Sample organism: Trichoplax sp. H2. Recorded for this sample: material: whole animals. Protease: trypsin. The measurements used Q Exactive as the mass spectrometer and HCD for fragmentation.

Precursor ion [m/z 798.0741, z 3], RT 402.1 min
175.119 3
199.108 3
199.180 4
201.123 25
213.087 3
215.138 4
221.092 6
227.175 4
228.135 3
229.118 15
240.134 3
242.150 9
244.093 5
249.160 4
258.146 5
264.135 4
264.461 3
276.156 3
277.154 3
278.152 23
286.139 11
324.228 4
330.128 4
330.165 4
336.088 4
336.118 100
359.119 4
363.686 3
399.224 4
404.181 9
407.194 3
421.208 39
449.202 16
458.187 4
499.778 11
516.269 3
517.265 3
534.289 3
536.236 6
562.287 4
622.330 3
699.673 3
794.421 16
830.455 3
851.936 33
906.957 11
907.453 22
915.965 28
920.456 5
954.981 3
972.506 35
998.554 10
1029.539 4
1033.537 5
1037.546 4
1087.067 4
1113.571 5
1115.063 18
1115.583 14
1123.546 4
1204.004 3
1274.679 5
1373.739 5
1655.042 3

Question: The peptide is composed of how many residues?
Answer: The peptide has 20 residues.

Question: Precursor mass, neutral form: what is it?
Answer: 2391.200 Da, from (m/z − 1.00728) × 3.

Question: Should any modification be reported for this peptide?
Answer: The answer is no.

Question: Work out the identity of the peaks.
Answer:
internal IL-CO	199.180
internal DI-CO	201.123
b2	221.092
internal IL	227.175
internal VQ	228.135
internal DI	229.118
internal LQ	242.150
internal QD	244.093
y2	278.152
internal GDI	286.139
internal DDV	330.128
b3	336.118
internal QDD	359.119
internal GDIL	399.224
y6 2+	404.181
y3	407.194
a4	421.208
b4	449.202
internal QDDV	458.187
y8 2+	517.265
a5	534.289
y4	536.236
b5	562.287
y13 2+	794.421
y14 2+	851.936
y15-H2O 2+	906.957
y15-NH3 2+	907.453
y15 2+	915.965
y7	920.456
y16 2+	972.506
y8	1033.537
y19 2+	1115.063
b19 2+	1123.546
y10	1274.679
y11	1373.739

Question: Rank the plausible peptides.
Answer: YGDILQDDVVQLLLRDEEMK, 99%

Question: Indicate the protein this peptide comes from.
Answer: Methyltransferase domain-containing protein (TRIADDRAFT_61334, B3SAP7, Trichoplax adhaerens), residues 133 to 152.

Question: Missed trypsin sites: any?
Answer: Total missed: 1 (after R15).

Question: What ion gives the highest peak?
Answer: At m/z 336.118: b3, corresponding to the first 3 residues (YGD), charge 1+.

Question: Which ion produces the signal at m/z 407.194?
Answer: What appears at m/z 407.194 is y3, namely the last 3 residues (EMK), charge 1+.